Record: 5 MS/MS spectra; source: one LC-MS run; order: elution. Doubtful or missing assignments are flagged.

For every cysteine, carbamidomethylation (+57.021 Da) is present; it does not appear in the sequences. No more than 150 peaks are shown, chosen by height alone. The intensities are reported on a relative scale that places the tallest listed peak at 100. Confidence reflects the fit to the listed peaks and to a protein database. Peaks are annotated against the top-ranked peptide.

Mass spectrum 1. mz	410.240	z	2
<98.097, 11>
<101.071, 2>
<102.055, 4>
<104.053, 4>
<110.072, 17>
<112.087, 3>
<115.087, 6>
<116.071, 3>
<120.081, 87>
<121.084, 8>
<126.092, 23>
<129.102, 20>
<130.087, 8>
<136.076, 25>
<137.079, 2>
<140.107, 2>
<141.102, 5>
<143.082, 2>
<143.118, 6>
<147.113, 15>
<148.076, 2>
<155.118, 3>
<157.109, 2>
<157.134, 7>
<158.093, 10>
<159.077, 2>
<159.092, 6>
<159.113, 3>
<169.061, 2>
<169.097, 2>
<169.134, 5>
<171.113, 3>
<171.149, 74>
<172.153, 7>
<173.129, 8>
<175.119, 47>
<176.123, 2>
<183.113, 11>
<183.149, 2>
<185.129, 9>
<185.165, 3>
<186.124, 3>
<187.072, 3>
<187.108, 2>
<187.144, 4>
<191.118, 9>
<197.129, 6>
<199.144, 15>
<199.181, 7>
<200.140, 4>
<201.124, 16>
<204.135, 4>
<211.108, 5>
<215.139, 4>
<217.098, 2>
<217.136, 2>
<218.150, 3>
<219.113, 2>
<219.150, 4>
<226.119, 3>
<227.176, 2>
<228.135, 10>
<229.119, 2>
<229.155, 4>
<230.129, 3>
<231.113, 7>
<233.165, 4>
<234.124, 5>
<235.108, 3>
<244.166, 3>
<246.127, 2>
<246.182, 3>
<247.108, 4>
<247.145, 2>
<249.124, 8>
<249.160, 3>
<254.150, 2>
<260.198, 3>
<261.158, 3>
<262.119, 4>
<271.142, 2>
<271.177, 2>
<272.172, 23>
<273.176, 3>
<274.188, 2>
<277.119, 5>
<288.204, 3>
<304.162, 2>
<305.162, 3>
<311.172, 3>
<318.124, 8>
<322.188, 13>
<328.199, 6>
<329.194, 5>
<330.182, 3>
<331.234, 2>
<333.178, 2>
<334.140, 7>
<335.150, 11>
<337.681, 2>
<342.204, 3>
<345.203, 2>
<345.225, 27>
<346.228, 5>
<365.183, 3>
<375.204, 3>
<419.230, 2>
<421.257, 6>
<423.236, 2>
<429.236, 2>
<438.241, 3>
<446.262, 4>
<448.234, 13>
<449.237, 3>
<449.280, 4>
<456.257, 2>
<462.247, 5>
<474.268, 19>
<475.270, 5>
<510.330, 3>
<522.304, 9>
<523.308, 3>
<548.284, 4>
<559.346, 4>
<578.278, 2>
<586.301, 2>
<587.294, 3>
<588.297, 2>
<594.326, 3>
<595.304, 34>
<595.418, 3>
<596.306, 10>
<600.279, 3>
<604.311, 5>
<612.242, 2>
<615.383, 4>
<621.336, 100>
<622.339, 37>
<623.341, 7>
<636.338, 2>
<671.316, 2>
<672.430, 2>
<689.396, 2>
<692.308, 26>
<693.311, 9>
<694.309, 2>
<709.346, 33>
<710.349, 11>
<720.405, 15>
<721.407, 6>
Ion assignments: {"175.119": "y1 +R", "288.204": "y2 +L", "345.225": "y3 +G", "474.268": "y4 +E", "621.336": "y5 +F", "311.172": "y5++", "720.405": "y6 +V", "199.144": "b2 +VV", "157.109": "y1-H2O", "158.093": "y1-NH3", "271.177": "y2-NH3", "456.257": "y4-H2O", "604.311": "y5-NH3", "328.199": "b3-H2O", "171.149": "a2", "143.118": "internal GL-CO", "159.077": "internal EG-CO", "169.061": "internal EG-H2O", "171.113": "internal GL", "187.072": "internal EG", "219.150": "internal VF-CO", "247.145": "internal VF", "249.124": "internal FE-CO", "277.119": "internal FE", "334.140": "internal FEG", "102.055": "imm E", "112.087": "imm R-NH3", "120.081": "imm F", "121.084": "imm F iso1", "172.153": "a2 iso1", "176.123": "y1 iso1", "346.228": "y3 iso1", "475.270": "y4 iso1", "622.339": "y5 iso1", "623.341": "y5 iso2", "721.407": "y6 iso1"}
Possible peptides:
#1 VVFEGLR [highly likely, 95%]
Formula: C38H62N10O10
Calculated mass: 818.4650 Da
Bonds covered: 6 of 6
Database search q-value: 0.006

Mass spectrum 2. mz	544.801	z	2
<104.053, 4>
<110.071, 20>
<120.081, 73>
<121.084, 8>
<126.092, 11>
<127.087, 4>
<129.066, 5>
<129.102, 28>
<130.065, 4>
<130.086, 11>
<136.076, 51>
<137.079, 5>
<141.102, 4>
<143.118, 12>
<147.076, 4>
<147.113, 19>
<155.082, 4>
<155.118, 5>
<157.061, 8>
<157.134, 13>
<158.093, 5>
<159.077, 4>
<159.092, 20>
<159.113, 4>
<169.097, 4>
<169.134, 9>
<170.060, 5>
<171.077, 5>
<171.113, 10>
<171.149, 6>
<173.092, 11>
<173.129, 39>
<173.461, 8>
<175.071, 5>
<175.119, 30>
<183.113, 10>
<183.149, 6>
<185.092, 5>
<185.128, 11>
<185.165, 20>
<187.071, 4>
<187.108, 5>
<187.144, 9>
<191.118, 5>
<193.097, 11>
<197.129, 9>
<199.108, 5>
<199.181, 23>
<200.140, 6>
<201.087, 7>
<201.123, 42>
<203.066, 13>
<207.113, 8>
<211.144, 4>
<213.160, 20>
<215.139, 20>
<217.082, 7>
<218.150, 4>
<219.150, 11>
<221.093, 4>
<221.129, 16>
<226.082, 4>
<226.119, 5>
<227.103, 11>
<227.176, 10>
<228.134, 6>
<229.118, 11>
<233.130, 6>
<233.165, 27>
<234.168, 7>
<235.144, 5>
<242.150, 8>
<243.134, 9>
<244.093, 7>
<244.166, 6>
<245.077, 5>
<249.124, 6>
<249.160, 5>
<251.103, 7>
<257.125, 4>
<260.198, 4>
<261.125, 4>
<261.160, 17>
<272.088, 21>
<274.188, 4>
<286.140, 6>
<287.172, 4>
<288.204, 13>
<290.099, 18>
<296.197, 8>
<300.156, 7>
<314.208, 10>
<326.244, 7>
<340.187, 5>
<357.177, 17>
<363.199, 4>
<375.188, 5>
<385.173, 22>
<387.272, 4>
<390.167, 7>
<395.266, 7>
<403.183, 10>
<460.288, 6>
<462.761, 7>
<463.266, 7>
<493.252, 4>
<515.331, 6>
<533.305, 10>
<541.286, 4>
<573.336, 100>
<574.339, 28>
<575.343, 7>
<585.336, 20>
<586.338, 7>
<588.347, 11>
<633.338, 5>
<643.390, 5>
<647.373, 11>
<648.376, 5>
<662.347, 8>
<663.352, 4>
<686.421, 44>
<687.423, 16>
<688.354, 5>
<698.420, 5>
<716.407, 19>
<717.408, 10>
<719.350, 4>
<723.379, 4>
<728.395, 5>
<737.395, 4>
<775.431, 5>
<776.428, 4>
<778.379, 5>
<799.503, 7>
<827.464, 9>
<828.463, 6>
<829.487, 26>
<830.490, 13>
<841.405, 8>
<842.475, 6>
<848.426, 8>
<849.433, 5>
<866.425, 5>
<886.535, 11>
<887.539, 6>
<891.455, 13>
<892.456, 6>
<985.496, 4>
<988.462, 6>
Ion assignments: {"175.119": "y1 +R", "573.336": "y5", "287.172": "y5++", "686.421": "y6 +L", "799.503": "y7 +I", "886.535": "y8 +S", "203.066": "b2 +SD", "290.099": "b3 +S", "403.183": "b4 +I", "158.093": "y1-NH3", "272.088": "b3-H2O", "385.173": "b4-H2O", "175.071": "a2", "375.188": "a4", "296.197": "internal SIL-H2O", "314.208": "internal SIL", "574.339": "y5 iso1", "575.343": "y5 iso2", "687.423": "y6 iso1", "887.539": "y8 iso1"}
Possible peptides:
#1 SDSILPSITR [more likely than not, 80%]

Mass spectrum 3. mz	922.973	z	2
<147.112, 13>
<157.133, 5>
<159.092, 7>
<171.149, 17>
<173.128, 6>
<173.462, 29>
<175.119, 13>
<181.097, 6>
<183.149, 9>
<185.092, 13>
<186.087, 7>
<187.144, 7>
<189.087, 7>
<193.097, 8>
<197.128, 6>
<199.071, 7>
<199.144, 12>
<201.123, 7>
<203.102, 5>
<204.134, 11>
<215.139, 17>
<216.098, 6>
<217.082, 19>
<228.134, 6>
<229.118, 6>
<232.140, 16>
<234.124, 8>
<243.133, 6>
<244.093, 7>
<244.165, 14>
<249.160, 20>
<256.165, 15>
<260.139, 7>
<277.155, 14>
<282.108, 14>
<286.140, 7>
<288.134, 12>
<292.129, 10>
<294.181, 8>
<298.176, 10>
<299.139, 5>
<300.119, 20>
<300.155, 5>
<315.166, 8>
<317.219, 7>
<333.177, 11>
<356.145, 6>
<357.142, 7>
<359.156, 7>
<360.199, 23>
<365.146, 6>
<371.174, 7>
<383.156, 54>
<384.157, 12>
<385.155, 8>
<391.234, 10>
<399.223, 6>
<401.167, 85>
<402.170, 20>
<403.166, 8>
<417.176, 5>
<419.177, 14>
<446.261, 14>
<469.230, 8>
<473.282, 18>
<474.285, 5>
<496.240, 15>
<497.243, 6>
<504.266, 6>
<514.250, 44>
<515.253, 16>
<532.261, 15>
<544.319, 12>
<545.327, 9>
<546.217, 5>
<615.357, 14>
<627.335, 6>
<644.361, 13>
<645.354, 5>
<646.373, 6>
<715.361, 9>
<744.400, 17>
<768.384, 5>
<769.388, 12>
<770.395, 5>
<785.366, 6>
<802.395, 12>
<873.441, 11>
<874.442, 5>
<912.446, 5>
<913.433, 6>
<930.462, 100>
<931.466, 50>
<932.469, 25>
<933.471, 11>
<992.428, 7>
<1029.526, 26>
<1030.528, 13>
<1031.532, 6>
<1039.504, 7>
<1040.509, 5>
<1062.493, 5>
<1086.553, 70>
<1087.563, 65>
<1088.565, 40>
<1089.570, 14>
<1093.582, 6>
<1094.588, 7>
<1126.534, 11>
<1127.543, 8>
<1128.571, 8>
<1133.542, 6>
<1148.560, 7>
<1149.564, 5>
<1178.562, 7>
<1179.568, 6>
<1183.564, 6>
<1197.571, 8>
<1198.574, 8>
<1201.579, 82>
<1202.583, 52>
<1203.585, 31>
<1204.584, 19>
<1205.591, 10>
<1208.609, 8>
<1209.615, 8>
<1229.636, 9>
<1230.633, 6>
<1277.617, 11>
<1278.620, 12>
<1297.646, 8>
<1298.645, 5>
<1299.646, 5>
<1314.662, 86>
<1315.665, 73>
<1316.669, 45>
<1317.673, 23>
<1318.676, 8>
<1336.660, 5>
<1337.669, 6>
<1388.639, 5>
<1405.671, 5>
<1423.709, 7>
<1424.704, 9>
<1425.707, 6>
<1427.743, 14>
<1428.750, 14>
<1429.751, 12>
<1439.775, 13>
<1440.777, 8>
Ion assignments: nothing assigned
Possible peptides: unknown
A peptide near this m/z would explain some peaks: DTTTIIDGVGEEAAIQGR, charge 2, m/z 923.46; its peaks: y1 175.119, b2 217.082, y2 232.140, y3 360.199, b4 419.177, y4 473.282, b5 532.261, y5 544.319, y6 615.357, y7 744.400, y8 873.441, y9 930.462, y10 1029.526, y11 1086.553, y12 1201.579, y13 1314.662, y14 1427.743

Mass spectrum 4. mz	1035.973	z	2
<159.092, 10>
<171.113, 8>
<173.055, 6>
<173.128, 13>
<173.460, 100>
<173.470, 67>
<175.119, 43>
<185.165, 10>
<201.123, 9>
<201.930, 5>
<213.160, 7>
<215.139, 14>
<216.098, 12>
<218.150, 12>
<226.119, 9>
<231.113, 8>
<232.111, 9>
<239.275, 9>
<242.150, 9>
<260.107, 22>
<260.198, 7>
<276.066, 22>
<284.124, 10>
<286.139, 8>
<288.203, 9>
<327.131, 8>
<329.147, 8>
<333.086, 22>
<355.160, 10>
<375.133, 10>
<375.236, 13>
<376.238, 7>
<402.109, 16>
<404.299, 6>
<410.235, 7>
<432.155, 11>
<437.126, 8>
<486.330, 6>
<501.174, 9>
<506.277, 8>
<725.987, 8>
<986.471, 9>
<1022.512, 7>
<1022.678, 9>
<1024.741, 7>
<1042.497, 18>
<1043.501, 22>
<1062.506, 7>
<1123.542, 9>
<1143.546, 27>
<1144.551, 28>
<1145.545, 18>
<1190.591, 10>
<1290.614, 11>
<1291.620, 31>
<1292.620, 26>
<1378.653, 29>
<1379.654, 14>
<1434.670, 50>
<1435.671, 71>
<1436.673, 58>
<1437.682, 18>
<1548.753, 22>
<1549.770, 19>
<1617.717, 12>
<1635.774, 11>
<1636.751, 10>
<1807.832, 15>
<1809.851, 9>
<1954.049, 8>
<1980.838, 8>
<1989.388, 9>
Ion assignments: nothing assigned
Possible peptides: unassigned

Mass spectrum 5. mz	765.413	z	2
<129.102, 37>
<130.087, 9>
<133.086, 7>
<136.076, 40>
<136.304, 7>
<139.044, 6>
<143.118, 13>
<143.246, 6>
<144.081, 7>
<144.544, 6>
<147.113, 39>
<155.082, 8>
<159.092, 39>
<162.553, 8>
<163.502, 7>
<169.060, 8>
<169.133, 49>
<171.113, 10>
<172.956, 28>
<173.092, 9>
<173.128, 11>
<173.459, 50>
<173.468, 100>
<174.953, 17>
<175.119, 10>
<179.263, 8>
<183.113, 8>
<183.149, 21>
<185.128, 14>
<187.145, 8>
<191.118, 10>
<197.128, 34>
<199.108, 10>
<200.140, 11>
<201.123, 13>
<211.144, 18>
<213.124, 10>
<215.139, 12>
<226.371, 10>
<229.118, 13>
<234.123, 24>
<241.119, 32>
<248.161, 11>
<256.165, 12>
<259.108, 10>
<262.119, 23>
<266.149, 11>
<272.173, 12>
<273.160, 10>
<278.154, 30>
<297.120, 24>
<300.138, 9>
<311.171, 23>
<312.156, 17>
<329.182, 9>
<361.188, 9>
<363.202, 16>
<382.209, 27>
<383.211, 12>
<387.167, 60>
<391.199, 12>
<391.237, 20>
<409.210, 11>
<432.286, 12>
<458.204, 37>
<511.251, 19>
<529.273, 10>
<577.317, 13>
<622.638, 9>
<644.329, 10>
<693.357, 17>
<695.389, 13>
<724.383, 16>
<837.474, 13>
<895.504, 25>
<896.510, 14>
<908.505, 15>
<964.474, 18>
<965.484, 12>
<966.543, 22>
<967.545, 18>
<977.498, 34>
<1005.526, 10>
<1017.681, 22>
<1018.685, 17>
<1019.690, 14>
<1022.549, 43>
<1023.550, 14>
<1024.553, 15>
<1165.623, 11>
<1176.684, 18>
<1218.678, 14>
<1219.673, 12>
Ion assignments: nothing assigned
Possible peptides: no reliable match

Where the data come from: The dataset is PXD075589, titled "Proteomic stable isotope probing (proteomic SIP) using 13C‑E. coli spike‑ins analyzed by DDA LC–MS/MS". Sample conditions: organism: mouse gut microbiome with Escherichia coli spike-in; material: feces peptides spiked with E. coli peptides; treatment: 13C-labeled E. coli peptide spike-in; dose: 2 atom% 13C. The digest was prepared with trypsin. MS/MS on Orbitrap Fusion, fragmentation by HCD.